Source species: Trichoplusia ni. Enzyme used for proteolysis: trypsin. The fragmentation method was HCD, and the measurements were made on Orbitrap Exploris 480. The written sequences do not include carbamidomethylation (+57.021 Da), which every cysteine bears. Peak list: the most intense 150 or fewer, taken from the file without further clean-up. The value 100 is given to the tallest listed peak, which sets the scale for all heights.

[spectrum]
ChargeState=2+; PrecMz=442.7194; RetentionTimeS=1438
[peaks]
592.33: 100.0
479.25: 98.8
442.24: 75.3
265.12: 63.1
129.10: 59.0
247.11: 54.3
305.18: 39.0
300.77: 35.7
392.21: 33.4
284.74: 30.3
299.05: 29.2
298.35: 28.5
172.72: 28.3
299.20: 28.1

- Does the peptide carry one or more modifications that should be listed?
  No, nothing to report.

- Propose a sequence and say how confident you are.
  EYLSSTGK
Reliability: near certain, 99%
Also possible: none in contention

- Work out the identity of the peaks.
  592.33 is y6, 479.25 is y5, 265.12 is a2, 129.10 is y1-H2O, 305.18 is y3, 392.21 is y4

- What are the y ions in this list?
  y3, y4, y5 and y6.